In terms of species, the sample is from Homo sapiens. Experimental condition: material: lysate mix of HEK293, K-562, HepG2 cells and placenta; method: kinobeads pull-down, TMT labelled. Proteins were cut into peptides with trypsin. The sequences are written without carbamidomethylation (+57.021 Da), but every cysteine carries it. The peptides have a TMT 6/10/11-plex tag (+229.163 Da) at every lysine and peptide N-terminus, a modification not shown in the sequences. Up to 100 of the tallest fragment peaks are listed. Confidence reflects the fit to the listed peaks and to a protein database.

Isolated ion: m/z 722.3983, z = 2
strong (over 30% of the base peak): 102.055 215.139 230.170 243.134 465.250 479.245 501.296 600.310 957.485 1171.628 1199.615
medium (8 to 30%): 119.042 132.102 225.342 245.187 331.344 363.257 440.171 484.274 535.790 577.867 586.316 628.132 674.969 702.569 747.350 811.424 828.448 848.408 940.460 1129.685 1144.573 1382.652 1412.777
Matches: {"RDPTEEIEIL": "high"}
Theoretical neutral mass: 1442.7820 Da
Share of listed intensity explained: 72%
Order not shown by the fragments: R1-D2, P3-E5
Fragment annotation:
102.055 → immonium E
132.102 → y1
215.139 → int(EI-CO)
230.170 → intact tag
243.134 → int(EI)
245.187 → y2
479.245 → b6^2
484.274 → b2-NH3
501.296 → b2
535.790 → b7^2
600.310 → b8^2
811.424 → b5-NH3
828.448 → b5
940.460 → b6-NH3
957.485 → b6
1199.615 → b8